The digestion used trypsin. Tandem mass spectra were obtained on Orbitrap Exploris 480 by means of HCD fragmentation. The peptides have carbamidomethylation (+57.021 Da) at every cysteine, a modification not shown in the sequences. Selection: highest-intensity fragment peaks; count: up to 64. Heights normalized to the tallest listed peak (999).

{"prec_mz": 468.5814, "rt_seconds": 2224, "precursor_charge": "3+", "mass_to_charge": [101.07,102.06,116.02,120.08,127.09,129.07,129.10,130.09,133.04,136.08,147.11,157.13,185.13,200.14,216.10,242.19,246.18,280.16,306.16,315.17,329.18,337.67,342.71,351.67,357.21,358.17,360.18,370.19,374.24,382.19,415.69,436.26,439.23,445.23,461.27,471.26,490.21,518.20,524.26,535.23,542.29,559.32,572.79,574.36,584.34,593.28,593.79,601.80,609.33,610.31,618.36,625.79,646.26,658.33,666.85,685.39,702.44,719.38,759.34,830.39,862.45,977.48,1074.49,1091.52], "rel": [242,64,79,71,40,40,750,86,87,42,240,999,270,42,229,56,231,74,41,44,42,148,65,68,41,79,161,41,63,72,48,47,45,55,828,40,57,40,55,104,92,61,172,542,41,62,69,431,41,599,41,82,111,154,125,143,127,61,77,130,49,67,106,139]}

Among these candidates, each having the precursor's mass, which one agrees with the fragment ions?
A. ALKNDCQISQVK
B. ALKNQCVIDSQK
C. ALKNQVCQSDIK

Choice A (ALKNDCQISQVK). Ion matches (b and y): 15 for A, 6 for B and 7 for C.

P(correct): 99%
Fragment ions: 101.07 [Q immonium]; 129.10 [y1-H2O]; 130.09 [y1-NH3]; 133.04 [C(cam) immonium]; 147.11 [y1]; 157.13 [a2]; 185.13 [b2]; 216.10 [internal SQ]; 242.19 [internal LK]; 246.18 [y2]; 315.17 [internal SQV]; 329.18 [internal QIS]; 342.71 [y6-H2O²⁺]; 351.67 [b6²⁺]; 357.21 [y3-NH3]; 358.17 [internal KND]; 374.24 [y3]; 415.69 [b7²⁺]; 461.27 [y4]; 471.26 [internal LKND]; 542.29 [b5]; 574.36 [y5]; 601.80 [y10-NH3²⁺]; 610.31 [y10²⁺]; 658.33 [y11-NH3²⁺]; 666.85 [y11²⁺]; 685.39 [y6-NH3]; 830.39 [b7]; 862.45 [y7]; 977.48 [y8]; 1074.49 [y9-NH3]; 1091.52 [y9]